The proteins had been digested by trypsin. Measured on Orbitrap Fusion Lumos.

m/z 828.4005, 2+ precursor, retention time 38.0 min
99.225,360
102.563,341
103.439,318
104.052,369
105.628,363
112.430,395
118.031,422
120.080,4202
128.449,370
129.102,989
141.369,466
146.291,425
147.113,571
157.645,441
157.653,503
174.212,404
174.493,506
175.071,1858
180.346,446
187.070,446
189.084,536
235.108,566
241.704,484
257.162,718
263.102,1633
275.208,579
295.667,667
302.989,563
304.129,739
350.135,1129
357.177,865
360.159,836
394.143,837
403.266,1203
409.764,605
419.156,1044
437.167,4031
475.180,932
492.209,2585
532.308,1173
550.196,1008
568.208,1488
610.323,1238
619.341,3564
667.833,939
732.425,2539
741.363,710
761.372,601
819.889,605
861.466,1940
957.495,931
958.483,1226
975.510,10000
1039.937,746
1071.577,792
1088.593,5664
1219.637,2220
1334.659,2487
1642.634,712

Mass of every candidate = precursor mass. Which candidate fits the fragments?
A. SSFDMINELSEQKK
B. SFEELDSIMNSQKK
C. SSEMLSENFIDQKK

A
Compare the matched b and y ions: 17 for A, 4 for B and 5 for C.

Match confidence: 99%
Peak labels: M immonium 104.05; F immonium 120.08; y1-H2O 129.10; y1 147.11; b2 175.07; int SF 235.11; int QK 257.16; int FD 263.10; y2 275.21; b3-H2O 304.13; int SFD 350.14; int INE 357.18; int DMI 360.16; int FDM 394.14; y3 403.27; b4-H2O 419.16; b4 437.17; y4 532.31; b5-H2O 550.20; b5 568.21; y10++ 610.32; y5 619.34; y11++ 667.83; y6 732.43; y12++ 741.36; precursor-NH3++ 819.89; y7 861.47; y8-H2O 957.50; y8-NH3 958.48; y8 975.51; y9-NH3 1071.58; y9 1088.59; y10 1219.64; y11 1334.66